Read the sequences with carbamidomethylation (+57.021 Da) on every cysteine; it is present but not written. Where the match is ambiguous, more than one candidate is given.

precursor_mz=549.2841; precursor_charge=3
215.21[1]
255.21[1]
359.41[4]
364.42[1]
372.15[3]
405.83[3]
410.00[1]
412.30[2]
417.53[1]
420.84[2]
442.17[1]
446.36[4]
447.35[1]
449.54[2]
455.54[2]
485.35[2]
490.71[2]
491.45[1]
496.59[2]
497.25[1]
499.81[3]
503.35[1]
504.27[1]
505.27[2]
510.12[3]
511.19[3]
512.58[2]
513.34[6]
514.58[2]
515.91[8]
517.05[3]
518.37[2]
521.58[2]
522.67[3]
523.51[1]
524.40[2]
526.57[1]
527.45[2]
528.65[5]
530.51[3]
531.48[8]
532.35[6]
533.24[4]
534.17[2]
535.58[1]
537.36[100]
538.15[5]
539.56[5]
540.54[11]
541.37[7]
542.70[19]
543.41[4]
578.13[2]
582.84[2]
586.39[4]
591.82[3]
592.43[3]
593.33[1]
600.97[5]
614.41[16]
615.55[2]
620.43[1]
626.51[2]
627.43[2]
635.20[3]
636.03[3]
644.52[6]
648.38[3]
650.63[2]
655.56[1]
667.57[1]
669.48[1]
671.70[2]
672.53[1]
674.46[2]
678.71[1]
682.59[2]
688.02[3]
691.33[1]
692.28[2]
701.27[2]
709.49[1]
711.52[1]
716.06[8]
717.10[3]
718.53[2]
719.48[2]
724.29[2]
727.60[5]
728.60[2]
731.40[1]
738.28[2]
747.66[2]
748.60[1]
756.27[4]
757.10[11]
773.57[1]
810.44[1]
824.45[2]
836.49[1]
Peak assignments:
y4	446.36
y4 isotope	447.35
y11-H2O++	614.41
y6	648.38
First choice: FRPFYVSTTTSSPR
Match probability: 98%
Modified residues: none
Elemental formula: C75H112N20O22
Precursor mass error: +2.7 ppm
Share of listed intensity explained: 6%
Observed mass: 1644.830 Da

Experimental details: The sample is from Magallana gigas. Enzyme used for proteolysis: trypsin. Fragment tolerance: 0.5 m/z.